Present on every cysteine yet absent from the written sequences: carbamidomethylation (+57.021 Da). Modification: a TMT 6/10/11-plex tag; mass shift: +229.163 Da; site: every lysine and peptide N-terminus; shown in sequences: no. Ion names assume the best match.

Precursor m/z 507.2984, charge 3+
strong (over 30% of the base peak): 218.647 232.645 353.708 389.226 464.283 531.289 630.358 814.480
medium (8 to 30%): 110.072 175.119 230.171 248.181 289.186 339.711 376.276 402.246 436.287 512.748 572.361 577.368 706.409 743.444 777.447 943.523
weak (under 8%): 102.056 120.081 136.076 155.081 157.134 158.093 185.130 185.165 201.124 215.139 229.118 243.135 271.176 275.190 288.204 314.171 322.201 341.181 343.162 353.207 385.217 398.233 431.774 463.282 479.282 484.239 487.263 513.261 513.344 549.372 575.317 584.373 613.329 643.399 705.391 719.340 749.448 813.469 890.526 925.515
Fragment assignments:
imm E: 102.056
imm H: 110.072
internal AI-CO: 157.134
y1-NH3: 158.093
y1: 175.119
internal AI: 185.130
internal VE-CO: 201.124
internal LE-CO: 215.139
internal VE: 229.118
intact tag: 230.171
b2++: 232.645
internal LE: 243.135
y2-NH3: 271.176
y2: 288.204
b3++: 289.186
internal LEA: 314.171
internal VEN: 343.162
b4++: 353.708
y3-NH3: 385.217
b5++: 389.226
y3: 402.246
a2: 436.287
b2: 464.283
y4: 531.289
a3: 549.372
b3: 577.368
y5-NH3: 613.329
y5: 630.358
b4: 706.409
y6: 743.444
a5: 749.448
b5: 777.447
y7: 814.480
b6: 890.526
y8-H2O: 925.515
y8: 943.523
Hits:
* PHLEAIVENLR, probability 99%
Mods: only the fixed ones; Elemental formula: C65[13C]4H115N18[15N]O19; Mass error: +0.8 ppm; Intensity explained: 79%; Observed mass: 1518.873 Da; Residues whose order the peaks leave open: P1-H2

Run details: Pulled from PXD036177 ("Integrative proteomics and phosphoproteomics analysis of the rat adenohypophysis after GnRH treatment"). The sample analysed here came from Rattus norvegicus. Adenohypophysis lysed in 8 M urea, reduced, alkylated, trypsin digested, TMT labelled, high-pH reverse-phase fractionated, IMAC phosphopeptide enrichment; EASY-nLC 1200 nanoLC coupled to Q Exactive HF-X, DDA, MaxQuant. Conditions of this sample: material: adenohypophysis; multiplexed conditions: negative control and GnRH (gonadorelin) treated. Digestion enzyme: trypsin. Tandem mass spectra were obtained by HCD.